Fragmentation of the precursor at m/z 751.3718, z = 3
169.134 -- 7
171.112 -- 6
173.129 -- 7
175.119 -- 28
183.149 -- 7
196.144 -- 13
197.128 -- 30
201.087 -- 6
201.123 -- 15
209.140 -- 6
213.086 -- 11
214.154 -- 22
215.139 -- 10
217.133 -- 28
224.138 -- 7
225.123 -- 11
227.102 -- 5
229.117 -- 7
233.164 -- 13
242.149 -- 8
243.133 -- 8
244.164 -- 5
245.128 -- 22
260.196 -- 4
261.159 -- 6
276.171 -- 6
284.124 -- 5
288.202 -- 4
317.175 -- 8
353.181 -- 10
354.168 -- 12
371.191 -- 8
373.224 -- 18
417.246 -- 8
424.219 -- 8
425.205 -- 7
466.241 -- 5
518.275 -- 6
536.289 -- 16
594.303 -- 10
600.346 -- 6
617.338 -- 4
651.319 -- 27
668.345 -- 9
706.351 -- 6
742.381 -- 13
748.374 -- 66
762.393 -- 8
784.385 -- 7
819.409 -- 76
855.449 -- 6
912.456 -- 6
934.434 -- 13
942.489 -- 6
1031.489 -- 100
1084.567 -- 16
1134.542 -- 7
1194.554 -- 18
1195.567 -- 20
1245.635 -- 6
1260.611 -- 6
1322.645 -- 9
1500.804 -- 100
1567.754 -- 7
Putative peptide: QIEAPFPFKYPDAPGGAAYGR, high
Calculated monoisotopic mass: 2251.1062 Da | Error: -5.6 ppm | Share of listed intensity explained: 63% | Bonds covered: 12 of 20 | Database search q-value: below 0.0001 | From protein: NADH dehydrogenase [ubiquinone] 1 beta subcomplex subunit 9 (G4VNA0) | Residues whose order the peaks leave open: Q1-I2, A4-F8, G16-A17, A18-G20
Peaks accounted for: {"175.119": "y1 +R", "466.241": "y4 +AYG", "594.303": "y6 +GA", "651.319": "y7 +G", "748.374": "y8 +P", "819.409": "y9 +A", "934.434": "y10 +D", "1031.489": "y11 +P", "1194.554": "y12 +Y", "1322.645": "y13 +K", "242.149": "b2 +QI", "371.191": "b3 +E", "224.138": "b2-H2O", "225.123": "b2-NH3", "353.181": "b3-H2O", "354.168": "b3-NH3", "424.219": "b4-H2O", "425.205": "b4-NH3", "668.345": "b6-H2O", "912.456": "b8-H2O", "214.154": "a2", "201.087": "int. EA", "213.086": "int. PD", "215.139": "int. IE-CO", "217.133": "int. PF-CO", "243.133": "int. IE", "245.128": "int. PF", "276.171": "int. FK", "284.124": "int. PDA", "373.224": "int. PFK", "536.289": "int. PFKY", "1195.567": "y12 M+1"}

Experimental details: The biological source of the sample is Schistosoma mansoni. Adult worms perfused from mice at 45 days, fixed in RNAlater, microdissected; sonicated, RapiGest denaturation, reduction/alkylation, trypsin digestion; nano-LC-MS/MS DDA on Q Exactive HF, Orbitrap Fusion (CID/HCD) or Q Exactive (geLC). Recorded for this sample: material: male posterior third (back end); time: adult, 45 days after mouse infection; sex: male. Peptides were generated by digestion with trypsin.